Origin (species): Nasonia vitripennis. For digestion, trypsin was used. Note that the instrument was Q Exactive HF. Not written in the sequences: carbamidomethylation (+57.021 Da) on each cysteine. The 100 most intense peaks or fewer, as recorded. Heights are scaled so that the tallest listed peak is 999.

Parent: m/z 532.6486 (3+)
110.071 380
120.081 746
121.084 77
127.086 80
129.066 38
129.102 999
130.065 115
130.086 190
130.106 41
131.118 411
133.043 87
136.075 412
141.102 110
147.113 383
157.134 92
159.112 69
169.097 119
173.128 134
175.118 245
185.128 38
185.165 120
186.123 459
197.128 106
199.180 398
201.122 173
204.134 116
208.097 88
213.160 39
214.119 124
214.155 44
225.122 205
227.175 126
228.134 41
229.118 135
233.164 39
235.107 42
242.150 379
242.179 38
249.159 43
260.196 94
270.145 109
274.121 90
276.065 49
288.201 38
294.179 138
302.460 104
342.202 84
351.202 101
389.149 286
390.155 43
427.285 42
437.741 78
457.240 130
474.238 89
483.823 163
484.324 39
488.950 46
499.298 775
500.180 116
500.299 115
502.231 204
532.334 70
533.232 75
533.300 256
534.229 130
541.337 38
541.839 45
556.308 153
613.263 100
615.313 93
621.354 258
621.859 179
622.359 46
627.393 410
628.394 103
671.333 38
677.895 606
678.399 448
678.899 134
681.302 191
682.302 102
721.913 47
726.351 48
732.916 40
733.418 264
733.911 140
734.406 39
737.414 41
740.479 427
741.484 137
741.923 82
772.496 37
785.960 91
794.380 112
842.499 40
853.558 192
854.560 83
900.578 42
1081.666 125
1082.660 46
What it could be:
1. LQLCDLLIKPVQR (prob. 99%)
Modifications: only the fixed ones; Formula: C71H126N20O19S; Monoisotopic mass: 1594.9229 Da; Measured neutral mass: 1594.924 Da; Order taken from the database: P10-Q12
Fragment assignments: 499.298 y4; 677.895 y11²⁺; 678.399 y11²⁺ iso1; 740.479 y6; 627.393 y5; 242.150 b2; 389.149 internal LCD; 733.418 y12-NH3²⁺; 621.354 y10²⁺; 175.118 y1; 225.122 b2-NH3; 502.231 internal LCDL; 853.558 y7; 621.859 y10²⁺ iso1; 483.823 y8²⁺; 741.484 y6 iso1; 678.899 y11²⁺ iso2; 1081.666 y9; 500.299 y4 iso1; 628.394 y5 iso1; 613.263 b5-NH3; 133.043 C(cam) immonium; 342.202 internal DLL; 854.560 y7 iso1; 741.923 y12²⁺; 726.351 b6-NH3; 1082.660 y9 iso1; 622.359 y10²⁺ iso2; 541.839 y9²⁺ iso1; 214.155 a2; 390.155 internal LCD iso1; 427.285 y7²⁺; 732.916 y12-H2O²⁺; 484.324 y8²⁺ iso1; 541.337 y9²⁺